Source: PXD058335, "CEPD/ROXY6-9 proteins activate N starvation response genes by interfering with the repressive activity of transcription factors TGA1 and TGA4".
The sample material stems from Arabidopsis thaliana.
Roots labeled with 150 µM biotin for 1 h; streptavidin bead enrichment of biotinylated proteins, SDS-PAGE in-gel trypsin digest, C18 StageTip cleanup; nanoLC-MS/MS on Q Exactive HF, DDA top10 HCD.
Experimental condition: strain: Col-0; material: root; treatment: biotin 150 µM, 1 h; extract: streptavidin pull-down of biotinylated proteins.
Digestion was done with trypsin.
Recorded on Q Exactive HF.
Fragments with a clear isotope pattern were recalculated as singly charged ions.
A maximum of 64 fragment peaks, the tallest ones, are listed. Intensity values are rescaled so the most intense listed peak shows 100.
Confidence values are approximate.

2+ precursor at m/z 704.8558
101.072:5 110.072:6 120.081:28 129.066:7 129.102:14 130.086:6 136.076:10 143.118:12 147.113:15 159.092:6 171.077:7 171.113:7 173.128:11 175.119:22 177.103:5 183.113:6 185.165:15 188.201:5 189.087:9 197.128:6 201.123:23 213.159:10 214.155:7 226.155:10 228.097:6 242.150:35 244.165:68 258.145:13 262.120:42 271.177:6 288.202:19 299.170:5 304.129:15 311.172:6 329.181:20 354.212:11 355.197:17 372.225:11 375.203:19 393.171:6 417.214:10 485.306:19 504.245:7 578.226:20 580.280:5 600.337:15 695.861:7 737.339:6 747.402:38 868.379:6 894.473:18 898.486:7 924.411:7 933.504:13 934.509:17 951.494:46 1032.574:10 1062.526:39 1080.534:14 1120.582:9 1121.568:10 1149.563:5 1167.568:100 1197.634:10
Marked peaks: a2 = 101.072 | Imm-F = 120.081 | b2 = 129.066 | y1-H2O = 129.102 | y1-NH3 = 130.086 | int GI-CO = 143.118 | y1 = 147.113 | int GI = 171.113 | int IS-CO = 173.128 | int IS-H2O = 183.113 | int IS = 201.123 | a3 = 214.155 | y2-H2O = 226.155 | b3 = 242.150 | y2 = 244.165 | int GIS = 258.145 | b4-H2O = 311.172 | b4 = 329.181 | y3-H2O = 354.212 | y3-NH3 = 355.197 | y3 = 372.225 | y4 = 485.306 | int FDLQ = 504.245 | y5 = 600.337 | y6 = 747.402 | y7 = 894.473 | b9 = 924.411 | y8 = 951.494 | y9-H2O = 1062.526 | y9 = 1080.534 | y10-H2O = 1149.563 | y10 = 1167.568
Proposed sequence: AGIST[+27.9949]GFFDLQPK (prob. 90%)
Modified residues: formylation on T5 | Precursor neutral mass: 1407.697 Da